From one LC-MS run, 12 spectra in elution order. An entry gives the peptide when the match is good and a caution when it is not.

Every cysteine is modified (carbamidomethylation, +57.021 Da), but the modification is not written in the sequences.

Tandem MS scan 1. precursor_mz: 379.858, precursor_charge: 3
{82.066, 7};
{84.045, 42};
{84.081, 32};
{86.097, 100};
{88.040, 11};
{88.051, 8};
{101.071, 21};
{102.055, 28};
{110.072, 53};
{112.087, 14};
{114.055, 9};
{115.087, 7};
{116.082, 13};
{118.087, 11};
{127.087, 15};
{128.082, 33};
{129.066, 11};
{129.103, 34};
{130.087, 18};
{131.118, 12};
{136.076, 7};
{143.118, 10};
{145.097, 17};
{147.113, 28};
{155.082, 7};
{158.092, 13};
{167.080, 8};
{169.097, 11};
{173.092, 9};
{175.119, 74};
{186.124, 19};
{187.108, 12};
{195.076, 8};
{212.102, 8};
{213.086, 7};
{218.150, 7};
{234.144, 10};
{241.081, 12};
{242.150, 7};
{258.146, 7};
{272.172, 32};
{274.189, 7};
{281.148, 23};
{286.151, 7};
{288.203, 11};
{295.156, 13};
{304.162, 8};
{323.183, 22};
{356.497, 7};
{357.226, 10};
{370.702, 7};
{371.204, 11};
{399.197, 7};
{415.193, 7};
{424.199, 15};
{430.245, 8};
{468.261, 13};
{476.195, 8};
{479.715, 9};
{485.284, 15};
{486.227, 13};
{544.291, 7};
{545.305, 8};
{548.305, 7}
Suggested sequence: SGHHGIQM[Oxidation]VR
Match confidence: 0.90
Other possibilities: none close
Organism: Caenorhabditis elegans; Observed mass: 1136.552 Da; Residues whose order the peaks leave open: S1-G5, I6-M8
Ion assignments: 84.045 Imm-Q-NH3, 86.097 Imm-L/I, 101.071 Imm-Q, 110.072 Imm-H, 112.087 Imm-R-NH3, 158.092 y(1)-NH3, 175.119 y(1), 274.189 y(2), 357.226 y(3)-CH4SO, 476.195 b(5), 485.284 y(4)-CH4SO

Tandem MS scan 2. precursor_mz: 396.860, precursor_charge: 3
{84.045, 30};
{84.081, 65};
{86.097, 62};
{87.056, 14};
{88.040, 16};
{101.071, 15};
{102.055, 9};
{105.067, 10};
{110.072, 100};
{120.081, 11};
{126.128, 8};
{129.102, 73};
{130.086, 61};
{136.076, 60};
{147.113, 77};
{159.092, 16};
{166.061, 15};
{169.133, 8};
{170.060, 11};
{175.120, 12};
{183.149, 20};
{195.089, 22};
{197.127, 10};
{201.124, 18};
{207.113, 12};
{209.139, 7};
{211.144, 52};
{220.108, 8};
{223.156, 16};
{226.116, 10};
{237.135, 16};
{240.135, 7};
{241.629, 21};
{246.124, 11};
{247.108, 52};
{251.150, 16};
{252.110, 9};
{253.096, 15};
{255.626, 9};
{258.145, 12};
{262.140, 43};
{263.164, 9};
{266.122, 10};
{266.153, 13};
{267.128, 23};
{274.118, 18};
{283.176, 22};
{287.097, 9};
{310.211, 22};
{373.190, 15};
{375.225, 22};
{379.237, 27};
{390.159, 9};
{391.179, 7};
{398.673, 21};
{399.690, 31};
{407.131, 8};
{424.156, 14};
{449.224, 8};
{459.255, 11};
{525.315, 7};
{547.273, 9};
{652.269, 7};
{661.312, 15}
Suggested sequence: QYVHNGDLDK
Match confidence: 0.99
Other possibilities: none close
Organism: Caenorhabditis elegans; Observed mass: 1187.558 Da; Residues whose order the peaks leave open: Q1-Y2, G6-D7
Ion assignments: 84.045 Imm-Q-NH3, 84.081 Imm-K-NH3, 86.097 Imm-L/I, 87.056 Imm-N, 88.040 Imm-D, 101.071 a(1), 110.072 Imm-H, 129.102 y(1)-H2O, 130.086 y(1)-NH3, 136.076 Imm-Y, 147.113 y(1), 209.139 int. VH-CO, 237.135 int. VH, 252.110 int. HN, 255.626 b(4)-H2O^2+, 262.140 y(2), 274.118 b(2)-H2O, 287.097 int. NGD, 373.190 b(3)-H2O, 375.225 y(3), 398.673 b(7)-H2O^2+, 399.690 y(7)^2+, 424.156 int. HNGD, 449.224 y(8)^2+, 547.273 y(5), 661.312 y(6)

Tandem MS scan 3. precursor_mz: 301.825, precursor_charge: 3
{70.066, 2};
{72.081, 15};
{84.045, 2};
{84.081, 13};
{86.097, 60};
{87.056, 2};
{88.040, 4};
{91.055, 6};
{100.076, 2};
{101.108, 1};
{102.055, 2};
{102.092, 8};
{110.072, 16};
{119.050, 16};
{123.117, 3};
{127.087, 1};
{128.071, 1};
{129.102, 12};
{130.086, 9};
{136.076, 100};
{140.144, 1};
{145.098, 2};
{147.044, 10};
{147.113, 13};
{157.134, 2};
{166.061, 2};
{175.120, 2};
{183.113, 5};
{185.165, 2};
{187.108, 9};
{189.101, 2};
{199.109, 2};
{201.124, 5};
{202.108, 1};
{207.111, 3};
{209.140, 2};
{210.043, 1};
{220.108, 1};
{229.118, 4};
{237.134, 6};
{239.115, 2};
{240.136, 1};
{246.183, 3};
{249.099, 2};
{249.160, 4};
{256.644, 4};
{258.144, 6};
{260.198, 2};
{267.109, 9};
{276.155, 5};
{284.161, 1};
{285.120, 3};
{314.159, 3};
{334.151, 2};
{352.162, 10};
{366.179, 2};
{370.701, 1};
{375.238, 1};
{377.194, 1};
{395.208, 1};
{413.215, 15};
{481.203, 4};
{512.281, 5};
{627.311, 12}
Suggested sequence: YLDVHEK
Match confidence: 0.99
Other possibilities: none close
Organism: Caenorhabditis elegans; Observed mass: 902.453 Da; Residues whose order the peaks leave open: none
Ion assignments: 72.081 Imm-V, 84.045 Imm-E-H2O, 84.081 Imm-K-NH3, 86.097 Imm-L/I, 88.040 Imm-D, 101.108 Imm-K, 102.055 Imm-E, 110.072 Imm-H, 129.102 y(1)-H2O, 130.086 y(1)-NH3, 136.076 Imm-Y, 147.113 y(1), 201.124 int. LD-CO, 207.111 y(3)^2+, 209.140 int. VH-CO, 229.118 int. LD, 237.134 int. VH, 239.115 int. HE-CO, 249.099 int. HE-H2O, 249.160 a(2), 256.644 y(4)^2+, 258.144 y(2)-H2O, 267.109 int. HE, 276.155 y(2), 314.159 y(5)^2+, 352.162 int. DVH, 366.179 int. VHE, 370.701 y(6)^2+, 395.208 y(3)-H2O, 413.215 y(3), 481.203 int. DVHE, 512.281 y(4), 627.311 y(5)

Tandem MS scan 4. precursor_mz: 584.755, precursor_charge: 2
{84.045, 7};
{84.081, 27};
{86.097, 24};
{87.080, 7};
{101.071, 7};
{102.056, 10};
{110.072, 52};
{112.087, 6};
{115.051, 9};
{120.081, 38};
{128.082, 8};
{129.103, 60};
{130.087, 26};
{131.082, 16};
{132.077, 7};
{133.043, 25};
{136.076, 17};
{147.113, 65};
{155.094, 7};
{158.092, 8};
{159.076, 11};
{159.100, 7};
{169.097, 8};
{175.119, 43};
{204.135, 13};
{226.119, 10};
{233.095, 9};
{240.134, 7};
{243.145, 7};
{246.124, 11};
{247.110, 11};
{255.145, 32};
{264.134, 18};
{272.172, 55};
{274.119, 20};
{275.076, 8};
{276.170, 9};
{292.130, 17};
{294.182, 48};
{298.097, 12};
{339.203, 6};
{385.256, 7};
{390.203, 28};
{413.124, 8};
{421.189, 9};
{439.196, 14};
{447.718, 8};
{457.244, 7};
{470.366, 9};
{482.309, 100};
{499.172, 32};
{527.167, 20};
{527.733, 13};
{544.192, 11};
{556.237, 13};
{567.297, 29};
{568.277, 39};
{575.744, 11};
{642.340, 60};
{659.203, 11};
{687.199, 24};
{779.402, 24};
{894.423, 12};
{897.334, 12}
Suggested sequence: GGCDHCPIPR
Match confidence: 0.99
Other possibilities: none close
Organism: Caenorhabditis elegans; Observed mass: 1167.495 Da; Residues whose order the peaks leave open: none
Ion assignments: 86.097 Imm-L/I, 110.072 Imm-H, 112.087 Imm-R-NH3, 115.051 b(2), 133.043 Imm-C(cam), 158.092 y(1)-NH3, 175.119 y(1), 255.145 y(2)-NH3, 272.172 y(2), 298.097 int. HC, 385.256 y(3), 390.203 y(6)^2+, 413.124 int. CDH, 447.718 y(7)^2+, 482.309 y(4), 499.172 a(5), 527.167 b(5), 527.733 y(8)^2+, 556.237 y(9)^2+, 575.744 precursor-H2O^2+, 642.340 y(5), 659.203 a(6), 687.199 b(6), 779.402 y(6), 894.423 y(7), 897.334 b(8)

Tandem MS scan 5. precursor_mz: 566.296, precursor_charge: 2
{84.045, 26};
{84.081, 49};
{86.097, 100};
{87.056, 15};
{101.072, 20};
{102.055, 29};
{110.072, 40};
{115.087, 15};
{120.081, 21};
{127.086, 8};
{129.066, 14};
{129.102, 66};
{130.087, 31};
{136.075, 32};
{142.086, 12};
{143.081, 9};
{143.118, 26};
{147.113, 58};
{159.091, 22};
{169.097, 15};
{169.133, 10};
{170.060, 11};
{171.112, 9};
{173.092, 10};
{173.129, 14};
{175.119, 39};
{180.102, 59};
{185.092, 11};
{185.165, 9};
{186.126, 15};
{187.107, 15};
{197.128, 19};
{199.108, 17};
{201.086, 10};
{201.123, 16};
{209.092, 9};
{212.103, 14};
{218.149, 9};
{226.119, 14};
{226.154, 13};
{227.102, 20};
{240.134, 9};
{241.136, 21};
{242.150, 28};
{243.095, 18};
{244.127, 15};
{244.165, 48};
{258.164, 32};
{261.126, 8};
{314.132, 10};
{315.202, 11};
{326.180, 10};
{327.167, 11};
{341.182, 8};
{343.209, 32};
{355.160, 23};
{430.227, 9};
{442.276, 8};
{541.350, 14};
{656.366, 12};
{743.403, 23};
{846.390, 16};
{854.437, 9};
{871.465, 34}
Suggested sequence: IM[Oxidation]QSDVVPAR
Match confidence: 0.99
Other possibilities: none close
Organism: Caenorhabditis elegans; Observed mass: 1130.577 Da; Residues whose order the peaks leave open: I1-M2, P8-A9
Ion assignments: 84.045 Imm-Q-NH3, 86.097 Imm-L/I, 101.072 Imm-Q, 175.119 y(1), 197.128 b(2)-CH4SO, 261.126 b(2), 326.180 y(3)-NH3, 343.209 y(3), 442.276 y(4), 541.350 y(5), 656.366 y(6), 743.403 y(7), 854.437 y(8)-NH3, 871.465 y(8)

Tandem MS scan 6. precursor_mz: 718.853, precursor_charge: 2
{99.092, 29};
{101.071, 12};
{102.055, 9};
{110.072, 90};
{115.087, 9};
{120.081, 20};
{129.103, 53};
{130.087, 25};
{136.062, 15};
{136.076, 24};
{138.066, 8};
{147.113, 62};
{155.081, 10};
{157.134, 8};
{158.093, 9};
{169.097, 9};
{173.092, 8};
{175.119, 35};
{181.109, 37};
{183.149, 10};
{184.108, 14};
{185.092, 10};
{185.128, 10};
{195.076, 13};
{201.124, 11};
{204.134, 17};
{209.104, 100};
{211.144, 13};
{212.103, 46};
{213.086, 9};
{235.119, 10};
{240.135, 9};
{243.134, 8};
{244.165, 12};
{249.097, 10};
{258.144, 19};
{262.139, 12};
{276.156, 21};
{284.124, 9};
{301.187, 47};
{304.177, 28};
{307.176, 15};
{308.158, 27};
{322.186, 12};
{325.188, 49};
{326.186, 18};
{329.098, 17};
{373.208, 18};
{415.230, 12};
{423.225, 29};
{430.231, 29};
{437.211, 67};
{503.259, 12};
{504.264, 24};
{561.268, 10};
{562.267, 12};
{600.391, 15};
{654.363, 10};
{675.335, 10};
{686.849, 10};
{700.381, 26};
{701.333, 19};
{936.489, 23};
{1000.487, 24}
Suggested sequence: HALDPNNIM[Oxidation]NPGK
Match confidence: 0.99
Other possibilities: none close
Organism: Caenorhabditis elegans; Observed mass: 1435.691 Da; Residues whose order the peaks leave open: H1-A2, P5-I8
Ion assignments: 110.072 Imm-H, 129.103 y(1)-H2O, 130.087 y(1)-NH3, 147.113 y(1), 181.109 a(2), 204.134 y(2), 209.104 b(2), 301.187 y(3), 304.177 b(3)-H2O, 322.186 b(3), 415.230 y(4), 437.211 b(4), 562.267 y(5), 686.849 precursor-CH4SO^2+, 936.489 y(9)-CH4SO, 1000.487 y(9)

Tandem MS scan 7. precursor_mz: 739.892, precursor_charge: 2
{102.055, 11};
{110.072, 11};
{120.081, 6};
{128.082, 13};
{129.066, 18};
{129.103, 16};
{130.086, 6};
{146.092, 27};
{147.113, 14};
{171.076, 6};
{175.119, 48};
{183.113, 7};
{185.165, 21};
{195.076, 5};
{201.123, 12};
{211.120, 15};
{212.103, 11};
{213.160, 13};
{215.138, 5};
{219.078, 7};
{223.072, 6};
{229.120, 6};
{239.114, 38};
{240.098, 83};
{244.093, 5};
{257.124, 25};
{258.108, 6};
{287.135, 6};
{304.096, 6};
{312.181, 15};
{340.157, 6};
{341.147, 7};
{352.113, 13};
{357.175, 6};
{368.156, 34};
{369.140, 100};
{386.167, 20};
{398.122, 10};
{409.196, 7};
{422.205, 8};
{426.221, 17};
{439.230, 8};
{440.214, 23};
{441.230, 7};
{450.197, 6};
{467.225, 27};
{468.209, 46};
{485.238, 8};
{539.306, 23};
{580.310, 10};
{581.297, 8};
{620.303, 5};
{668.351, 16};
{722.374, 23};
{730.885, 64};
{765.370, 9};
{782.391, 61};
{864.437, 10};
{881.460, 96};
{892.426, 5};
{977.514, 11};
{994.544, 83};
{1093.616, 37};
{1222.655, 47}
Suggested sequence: QQEVIVNELNHR
Match confidence: 0.99
Other possibilities: none close
Organism: Caenorhabditis elegans; Observed mass: 1477.769 Da; Residues whose order the peaks leave open: none
Ion assignments: 102.055 Imm-E, 110.072 Imm-H, 175.119 y(1), 185.165 int. VI-CO, 201.123 int. EV-CO, 213.160 int. VI, 229.120 int. EV, 239.114 b(2)-H2O, 240.098 b(2)-NH3, 244.093 int. NE, 257.124 b(2), 258.108 int. QE, 312.181 y(2), 357.175 int. QEV, 368.156 b(3)-H2O, 369.140 b(3)-NH3, 386.167 b(3), 409.196 y(3)-NH3, 426.221 y(3), 441.230 y(7)^2+, 467.225 b(4)-H2O, 468.209 b(4)-NH3, 485.238 b(4), 539.306 y(4), 580.310 b(5)-H2O, 581.297 b(5)-NH3, 668.351 y(5), 730.885 precursor-H2O^2+, 765.370 y(6)-NH3, 782.391 y(6), 864.437 y(7)-NH3, 881.460 y(7), 977.514 y(8)-NH3, 994.544 y(8), 1093.616 y(9), 1222.655 y(10)

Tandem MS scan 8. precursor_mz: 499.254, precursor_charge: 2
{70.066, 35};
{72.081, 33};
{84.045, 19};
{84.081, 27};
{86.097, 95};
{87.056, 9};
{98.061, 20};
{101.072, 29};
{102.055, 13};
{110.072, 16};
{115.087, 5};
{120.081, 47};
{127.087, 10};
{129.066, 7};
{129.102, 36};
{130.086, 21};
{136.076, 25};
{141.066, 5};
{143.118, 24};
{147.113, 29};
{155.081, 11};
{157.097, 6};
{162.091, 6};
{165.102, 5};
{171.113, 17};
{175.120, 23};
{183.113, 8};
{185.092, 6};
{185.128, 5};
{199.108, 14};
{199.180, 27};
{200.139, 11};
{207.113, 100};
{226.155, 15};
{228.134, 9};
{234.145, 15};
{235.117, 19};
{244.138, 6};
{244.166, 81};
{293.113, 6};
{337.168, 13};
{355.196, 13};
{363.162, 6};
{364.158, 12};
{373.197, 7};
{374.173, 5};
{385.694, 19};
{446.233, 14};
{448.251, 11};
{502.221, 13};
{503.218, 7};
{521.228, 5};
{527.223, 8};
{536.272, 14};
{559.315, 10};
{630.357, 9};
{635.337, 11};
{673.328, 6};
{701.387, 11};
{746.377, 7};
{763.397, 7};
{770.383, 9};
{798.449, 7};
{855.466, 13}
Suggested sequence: SFQVYEPK
Match confidence: 0.98
Other possibilities: none close
Organism: Caenorhabditis elegans; Observed mass: 996.493 Da; Residues whose order the peaks leave open: S1-F2, Y5-E6
Ion assignments: 70.066 Imm-P, 72.081 Imm-V, 84.045 Imm-E-H2O, 84.081 Imm-K-NH3, 101.072 Imm-Q, 102.055 Imm-E, 120.081 Imm-F, 129.102 y(1)-H2O, 130.086 y(1)-NH3, 136.076 Imm-Y, 147.113 y(1), 207.113 a(2), 226.155 y(2)-H2O, 244.166 y(2), 355.196 y(3)-H2O, 363.162 b(3), 373.197 y(6)-H2O^2+, 536.272 y(4), 635.337 y(5), 746.377 y(6)-NH3, 763.397 y(6)

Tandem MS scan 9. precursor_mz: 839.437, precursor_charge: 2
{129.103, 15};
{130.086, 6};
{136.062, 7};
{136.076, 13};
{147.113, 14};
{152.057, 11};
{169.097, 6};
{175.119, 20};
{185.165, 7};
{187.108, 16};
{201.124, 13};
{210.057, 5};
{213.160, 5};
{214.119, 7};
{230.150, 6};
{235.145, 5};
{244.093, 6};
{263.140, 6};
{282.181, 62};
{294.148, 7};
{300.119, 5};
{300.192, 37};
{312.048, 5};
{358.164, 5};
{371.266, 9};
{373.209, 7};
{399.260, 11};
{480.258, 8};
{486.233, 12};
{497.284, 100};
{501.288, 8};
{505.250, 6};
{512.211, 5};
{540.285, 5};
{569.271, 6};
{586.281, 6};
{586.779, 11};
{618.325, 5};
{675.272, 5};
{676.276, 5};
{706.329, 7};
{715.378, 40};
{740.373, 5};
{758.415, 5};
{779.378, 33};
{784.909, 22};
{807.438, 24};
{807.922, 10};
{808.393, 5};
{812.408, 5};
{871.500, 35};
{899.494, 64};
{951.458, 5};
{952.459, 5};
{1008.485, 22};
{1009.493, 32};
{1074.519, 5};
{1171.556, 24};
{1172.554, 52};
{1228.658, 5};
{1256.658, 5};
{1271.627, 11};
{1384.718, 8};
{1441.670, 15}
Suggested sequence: ARAETSGLIPPYQM[Oxidation]K
Match confidence: 0.90
Other possibilities: none close
Organism: Caenorhabditis elegans; Observed mass: 1676.859 Da; Residues whose order the peaks leave open: A1-I9, P10-Y12
Ion assignments: 129.103 y(1)-H2O, 130.086 y(1)-NH3, 136.076 Imm-Y, 147.113 y(1), 230.150 y(2)-CH4SO, 294.148 y(2), 618.325 y(5)-CH4SO, 715.378 y(6)-CH4SO, 779.378 y(6), 807.438 precursor-CH4SO^2+, 871.500 a(9), 899.494 b(9), 1256.658 b(12), 1384.718 b(13)

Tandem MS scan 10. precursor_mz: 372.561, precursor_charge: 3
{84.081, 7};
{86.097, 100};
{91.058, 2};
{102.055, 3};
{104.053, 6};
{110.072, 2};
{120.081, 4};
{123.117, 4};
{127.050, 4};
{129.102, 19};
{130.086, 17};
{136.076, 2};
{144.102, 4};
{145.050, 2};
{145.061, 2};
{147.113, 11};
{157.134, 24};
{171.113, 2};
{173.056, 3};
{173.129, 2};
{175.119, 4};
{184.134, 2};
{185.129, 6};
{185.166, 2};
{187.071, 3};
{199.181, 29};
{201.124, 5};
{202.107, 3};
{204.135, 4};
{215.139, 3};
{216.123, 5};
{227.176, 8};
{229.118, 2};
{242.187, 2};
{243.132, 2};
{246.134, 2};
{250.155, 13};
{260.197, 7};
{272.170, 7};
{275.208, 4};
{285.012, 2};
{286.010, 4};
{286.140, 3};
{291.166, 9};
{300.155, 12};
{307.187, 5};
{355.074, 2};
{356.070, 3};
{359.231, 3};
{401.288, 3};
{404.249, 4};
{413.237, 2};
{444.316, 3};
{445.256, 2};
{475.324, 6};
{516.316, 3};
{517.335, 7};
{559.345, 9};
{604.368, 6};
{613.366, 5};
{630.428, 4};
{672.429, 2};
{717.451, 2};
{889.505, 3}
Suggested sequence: LIGDLESLKK
Match confidence: 0.99
Other possibilities: none close
Organism: Caenorhabditis elegans; Observed mass: 1114.661 Da; Residues whose order the peaks leave open: G3-D4, S7-L8
Ion assignments: 84.081 Imm-K-NH3, 86.097 Imm-L/I, 102.055 Imm-E, 129.102 y(1)-H2O, 130.086 y(1)-NH3, 145.061 int. GD-CO, 147.113 y(1), 171.113 int. IG, 173.056 int. GD, 173.129 int. SL-CO, 199.181 a(2), 201.124 int. SL, 215.139 int. LE-CO, 227.176 b(2), 229.118 int. DL, 242.187 int. LK, 243.132 int. LE, 275.208 y(2), 286.140 int. IGD, 359.231 y(6)^2+, 445.256 y(8)^2+, 475.324 y(4), 604.368 y(5), 717.451 y(6), 889.505 y(8)

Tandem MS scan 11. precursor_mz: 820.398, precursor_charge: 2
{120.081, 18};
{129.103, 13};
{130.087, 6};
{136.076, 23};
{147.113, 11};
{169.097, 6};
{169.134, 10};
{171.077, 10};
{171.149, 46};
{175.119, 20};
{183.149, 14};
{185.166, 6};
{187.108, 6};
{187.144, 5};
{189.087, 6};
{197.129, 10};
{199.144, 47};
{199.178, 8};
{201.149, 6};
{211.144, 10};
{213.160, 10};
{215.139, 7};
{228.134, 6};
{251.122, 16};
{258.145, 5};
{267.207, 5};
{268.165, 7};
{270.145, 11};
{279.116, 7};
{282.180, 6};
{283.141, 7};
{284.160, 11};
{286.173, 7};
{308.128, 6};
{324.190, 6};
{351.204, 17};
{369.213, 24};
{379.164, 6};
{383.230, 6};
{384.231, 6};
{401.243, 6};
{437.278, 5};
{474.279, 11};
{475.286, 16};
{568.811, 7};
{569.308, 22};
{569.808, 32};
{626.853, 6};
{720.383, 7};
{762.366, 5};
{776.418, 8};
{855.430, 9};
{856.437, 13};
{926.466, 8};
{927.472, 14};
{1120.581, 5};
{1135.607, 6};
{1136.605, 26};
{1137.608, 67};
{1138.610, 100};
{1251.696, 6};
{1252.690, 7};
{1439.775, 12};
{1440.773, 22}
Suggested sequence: MFEDLEVSEATLQK
Match confidence: 0.60
Other possibilities: none close
Observed mass: 1638.781 Da
Ion assignments: 120.081 Imm-F, 129.103 y(1)-H2O, 130.087 y(1)-NH3, 147.113 y(1), 251.122 a(2), 258.145 y(2)-NH3, 279.116 b(2), 776.418 y(7)

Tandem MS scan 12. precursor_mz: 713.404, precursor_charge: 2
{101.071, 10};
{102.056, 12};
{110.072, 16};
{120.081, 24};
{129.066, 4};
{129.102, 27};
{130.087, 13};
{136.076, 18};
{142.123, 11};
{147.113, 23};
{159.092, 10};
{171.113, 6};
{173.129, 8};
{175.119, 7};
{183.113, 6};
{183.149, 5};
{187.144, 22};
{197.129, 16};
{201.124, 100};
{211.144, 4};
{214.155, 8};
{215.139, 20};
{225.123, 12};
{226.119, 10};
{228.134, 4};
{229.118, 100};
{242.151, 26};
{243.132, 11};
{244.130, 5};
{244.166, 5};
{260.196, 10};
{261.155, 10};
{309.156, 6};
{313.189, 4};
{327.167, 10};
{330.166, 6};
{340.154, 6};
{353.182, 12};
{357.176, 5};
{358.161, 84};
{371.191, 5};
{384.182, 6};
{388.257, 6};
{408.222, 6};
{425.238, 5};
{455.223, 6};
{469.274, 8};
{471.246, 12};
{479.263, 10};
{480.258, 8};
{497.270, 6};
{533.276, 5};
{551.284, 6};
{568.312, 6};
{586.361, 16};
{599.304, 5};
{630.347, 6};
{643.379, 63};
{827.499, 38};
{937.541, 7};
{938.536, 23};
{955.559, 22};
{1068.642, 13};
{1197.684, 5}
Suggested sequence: DLEIQLAGPTQLK
Match confidence: 0.99
Other possibilities: none close
Organism: Caenorhabditis elegans; Observed mass: 1424.793 Da; Residues whose order the peaks leave open: D1-L2, L6-A7, P9-T10
Ion assignments: 101.071 Imm-Q, 102.056 Imm-E, 129.066 int. AG, 129.102 y(1)-H2O, 130.087 y(1)-NH3, 147.113 y(1), 201.124 a(2), 214.155 int. IQ-CO, 215.139 int. LE-CO, 225.123 int. LE-H2O, 226.119 int. AGP, 229.118 b(2), 242.151 int. IQ, 243.132 int. LE, 260.196 y(2), 309.156 int. PTQ-H2O, 313.189 y(6)-H2O^2+, 327.167 int. PTQ, 330.166 a(3), 340.154 b(3)-H2O, 353.182 int. EIQ-H2O, 358.161 b(3), 371.191 int. EIQ, 388.257 y(3), 469.274 y(9)-H2O^2+, 471.246 b(4), 586.361 y(5), 599.304 b(5), 643.379 y(6), 827.499 y(8), 937.541 y(9)-H2O, 938.536 y(9)-NH3, 955.559 y(9), 1068.642 y(10), 1197.684 y(11)

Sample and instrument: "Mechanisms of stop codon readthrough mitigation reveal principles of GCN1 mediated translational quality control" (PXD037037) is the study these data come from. Species listed for the study: Caenorhabditis elegans and Homo sapiens. The protease used was trypsin. Instrument: Q Exactive HF; fragmentation: HCD.